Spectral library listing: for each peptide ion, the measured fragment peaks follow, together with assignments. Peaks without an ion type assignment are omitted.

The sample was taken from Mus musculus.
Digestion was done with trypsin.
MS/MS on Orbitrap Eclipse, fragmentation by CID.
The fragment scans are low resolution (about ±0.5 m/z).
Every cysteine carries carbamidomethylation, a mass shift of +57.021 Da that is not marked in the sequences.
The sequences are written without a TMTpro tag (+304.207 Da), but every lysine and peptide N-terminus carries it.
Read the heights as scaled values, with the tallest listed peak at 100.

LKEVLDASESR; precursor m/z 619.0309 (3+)
262.13 15 y2
418.38 4 b1
425.99 5 b2++
540.07 13 b4++
549.44 31 y5
596.45 10 b5++
654.04 45 b6++
664.22 2 y6
689.44 7 b7++
719.54 10 y10++
777.50 5 y7
788.62 14 b9-H2O++
797.59 42 b9++
841.09 8 b10++
850.64 100 b2
876.60 4 y8
1005.49 3 y9
Confidence: confident, 99%

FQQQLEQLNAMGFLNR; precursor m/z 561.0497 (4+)
289.18 5 y2
402.27 23 y3
461.98 8 y8++
475.47 35 b5++
549.45 22 y4
550.34 8 y4 isotope
552.41 43 a2
580.48 8 b2
606.51 62 y5
607.65 27 y5 isotope
638.11 8 y11-H2O++
660.44 9 b8++
703.56 17 y12++
717.60 16 b9++
737.50 13 y6
753.24 100 b10++
808.48 7 y7
836.64 5 b4
847.19 9 b12++
Confidence: confident, 99%

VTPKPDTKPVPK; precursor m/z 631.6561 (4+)
404.33 16 b1
451.40 83 y1
452.42 23 y1 isotope
505.32 19 b2
518.01 54 b4++
548.56 100 y2
594.16 97 b8+++
623.98 73 b6++
639.69 37 y6++
744.68 58 y4
Confidence: confident, 98%